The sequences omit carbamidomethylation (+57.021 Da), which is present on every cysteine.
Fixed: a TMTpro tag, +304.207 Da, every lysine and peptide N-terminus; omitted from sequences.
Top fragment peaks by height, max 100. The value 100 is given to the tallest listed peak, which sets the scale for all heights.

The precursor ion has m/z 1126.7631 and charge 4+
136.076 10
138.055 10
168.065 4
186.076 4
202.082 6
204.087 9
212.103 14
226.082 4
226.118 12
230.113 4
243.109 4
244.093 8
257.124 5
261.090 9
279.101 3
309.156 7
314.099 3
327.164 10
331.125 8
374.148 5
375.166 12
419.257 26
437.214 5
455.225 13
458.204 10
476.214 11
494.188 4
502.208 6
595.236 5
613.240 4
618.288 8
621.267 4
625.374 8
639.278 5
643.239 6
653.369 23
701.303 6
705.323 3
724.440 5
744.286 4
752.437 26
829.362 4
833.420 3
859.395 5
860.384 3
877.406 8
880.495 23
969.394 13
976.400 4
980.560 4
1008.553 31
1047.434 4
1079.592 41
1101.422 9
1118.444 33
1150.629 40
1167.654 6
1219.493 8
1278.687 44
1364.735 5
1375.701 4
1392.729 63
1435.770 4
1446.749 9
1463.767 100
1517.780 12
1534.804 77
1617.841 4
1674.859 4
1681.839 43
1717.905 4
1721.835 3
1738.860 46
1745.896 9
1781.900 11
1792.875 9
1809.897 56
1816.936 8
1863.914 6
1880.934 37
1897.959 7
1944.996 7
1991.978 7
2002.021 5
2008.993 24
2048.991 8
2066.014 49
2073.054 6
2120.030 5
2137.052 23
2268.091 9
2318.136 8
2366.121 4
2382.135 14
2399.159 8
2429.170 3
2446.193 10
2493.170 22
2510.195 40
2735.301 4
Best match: NPHVQQAAQNAAM[Oxidation]GAAQGAMNQPQTQYSATPNYTYSNEM
Chance of being right: 0.99
Close rivals: nothing close
Modified residues: oxidation on M13
Chemical formula: C182[13C]7H288N54[15N]2O66S3
Monoisotopic mass: 4503.0239 Da
Intensity explained: 90%
Protein match: Secretory carrier-associated membrane protein (Scamp5, A0ABK0LJ60)
Position in protein: 217-255
Fragment ions:
279.101,y2
643.239,y5
744.286,y6
1118.444,y9
1219.493,y10
419.257,b1
653.369,b3
752.437,b4
880.495,b5
1008.553,b6
1079.592,b7
1150.629,b8
1278.687,b9
1392.729,b10
1463.767,b11
1534.804,b12
1681.839,b13
1738.860,b14
1809.897,b15
1880.934,b16
2008.993,b17
2066.014,b18
2137.052,b19
2268.091,b20
2382.135,b21
2510.195,b22
2735.301,b24
261.090,y2-H2O
1101.422,y9-NH3
1375.701,b10-NH3
1446.749,b11-NH3
1517.780,b12-NH3
1617.841,b13-CH4SO
1674.859,b14-CH4SO
1721.835,b14-NH3
1745.896,b15-CH4SO
1792.875,b15-NH3
1816.936,b16-CH4SO
1863.914,b16-NH3
1944.996,b17-CH4SO
1991.978,b17-NH3
2002.021,b18-CH4SO
2048.991,b18-NH3
2073.054,b19-CH4SO
2120.030,b19-NH3
2318.136,b21-CH4SO
2446.193,b22-CH4SO
2493.170,b22-NH3
625.374,a3
724.440,a4
980.560,a6
1364.735,a10
1435.770,a11
1781.900,a15
202.082,int(SN)
212.103,int(PN)
226.082,int(NE-H2O)
226.118,int(QP)
230.113,int(QT)
243.109,int(QN)
244.093,int(NE)
257.124,int(QQ)
309.156,int(PQT-H2O)
327.164,int(PQT)
331.125,int(SNE)
374.148,int(MNQ)
375.166,int(PNY)
455.225,int(QPQT)
476.214,int(TPNY)
494.188,int(YSNE)
618.288,int(PQTQY)
639.278,int(PNYTY)
705.323,int(PQTQYS)
136.076,immonium Y

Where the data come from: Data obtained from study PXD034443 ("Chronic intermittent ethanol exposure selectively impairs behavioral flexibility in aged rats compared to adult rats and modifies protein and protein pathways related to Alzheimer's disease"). Sample origin: Rattus norvegicus. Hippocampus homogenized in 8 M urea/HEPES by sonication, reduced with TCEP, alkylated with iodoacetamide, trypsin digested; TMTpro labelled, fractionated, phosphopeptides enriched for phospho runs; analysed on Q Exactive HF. Sample details: material: hippocampus; time: young adult (8 weeks old at start); tmt mix: ethanol gavage and water gavage rats; fraction: 19. Digestion protease: trypsin. The experiment used Q Exactive HF as its mass spectrometer.